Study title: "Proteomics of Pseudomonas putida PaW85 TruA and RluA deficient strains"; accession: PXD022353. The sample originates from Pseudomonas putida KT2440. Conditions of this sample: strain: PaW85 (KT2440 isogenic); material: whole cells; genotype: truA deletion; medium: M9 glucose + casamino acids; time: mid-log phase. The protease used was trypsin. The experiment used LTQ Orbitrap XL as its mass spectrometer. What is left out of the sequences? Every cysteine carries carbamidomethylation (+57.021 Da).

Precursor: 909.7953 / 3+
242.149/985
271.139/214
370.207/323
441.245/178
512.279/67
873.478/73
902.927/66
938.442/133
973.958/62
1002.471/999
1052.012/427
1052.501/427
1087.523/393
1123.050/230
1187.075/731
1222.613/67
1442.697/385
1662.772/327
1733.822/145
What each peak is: 242.149 [b3] | 271.139 [GAAA internal] | 873.478 [y7] | 902.927 [y16++] | 938.442 [y17++] | 973.958 [y18++] | 1002.471 [y19++] | 1052.012 [y20++] | 1087.523 [y21++] | 1123.050 [y22++] | 1187.075 [y24++] | 1222.613 [y10] | 1442.697 [y12] | 1662.772 [y14] | 1733.822 [y15]
Assignment: GALIGAAAVGAAAAGYGYYADKQEAELR
Estimated probability: 99%
Formula: C121H187N33O39 | Calculated monoisotopic mass: 2726.3664 Da | Precursor mass error: -0.9 ppm | Explained intensity: 84% | Cleavages seen: 14 of 27 | Protein: OmpA/MotB domain-containing protein (yiaD, Q88PS5) | Taxon: Pseudomonas putida | Stretches of unproven order: G1-L3, G5-A6, G15-Y16, G17-Y18, Y19-D21, K22-R28